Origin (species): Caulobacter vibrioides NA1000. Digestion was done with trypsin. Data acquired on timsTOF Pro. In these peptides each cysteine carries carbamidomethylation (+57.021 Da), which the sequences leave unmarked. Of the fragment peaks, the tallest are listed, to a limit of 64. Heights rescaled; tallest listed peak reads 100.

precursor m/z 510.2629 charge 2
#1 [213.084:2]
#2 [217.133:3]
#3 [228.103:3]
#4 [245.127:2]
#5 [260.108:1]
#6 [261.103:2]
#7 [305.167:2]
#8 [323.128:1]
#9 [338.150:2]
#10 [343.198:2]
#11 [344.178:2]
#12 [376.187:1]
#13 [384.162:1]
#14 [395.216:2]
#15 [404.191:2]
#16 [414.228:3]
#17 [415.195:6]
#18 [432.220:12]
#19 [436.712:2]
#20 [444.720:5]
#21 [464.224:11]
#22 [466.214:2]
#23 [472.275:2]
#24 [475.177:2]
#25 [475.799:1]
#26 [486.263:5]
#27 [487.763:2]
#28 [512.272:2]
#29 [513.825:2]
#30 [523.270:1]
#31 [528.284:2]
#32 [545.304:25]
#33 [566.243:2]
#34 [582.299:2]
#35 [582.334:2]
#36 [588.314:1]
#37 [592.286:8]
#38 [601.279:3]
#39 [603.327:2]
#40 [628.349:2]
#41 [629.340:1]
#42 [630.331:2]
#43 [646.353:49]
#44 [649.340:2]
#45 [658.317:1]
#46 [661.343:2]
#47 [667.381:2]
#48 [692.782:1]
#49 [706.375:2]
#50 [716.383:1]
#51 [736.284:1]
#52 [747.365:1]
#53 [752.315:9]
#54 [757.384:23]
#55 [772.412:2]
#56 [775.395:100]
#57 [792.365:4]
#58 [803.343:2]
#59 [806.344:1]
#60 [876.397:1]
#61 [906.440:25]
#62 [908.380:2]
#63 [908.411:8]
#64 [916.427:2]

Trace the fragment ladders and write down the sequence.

The precursor is at m/z 510.2629, its charge is 2+, and its neutral mass is 1018.511 Da.

y series from the C-terminal end, starting value H2O + H+ (19.018):
y 432.220: +413.202 = residues not identified by this step
y 545.304: +113.084 = L/I
y 646.353: +101.049 = T
y 775.395: +129.042 = E
y 906.440: +131.045 = M
Gap between the last y ion and the whole peptide (MH+): 113.08 = L/I

From these steps alone: LMETL{413.202}. Mass does not tell L from I, so L stands for either.

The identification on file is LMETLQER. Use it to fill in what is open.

- QER: calculated 413.202, observed 413.202
The peptide's calculated mass is 1018.512 Da.

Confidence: 0.99
Annotated peaks:
775.395	y6
646.353	y5
545.304	y4
906.440	y7
757.384	y6-H2O
432.220	y3
415.195	y3-NH3
444.720	y7-H2O++
343.198	internal TLQ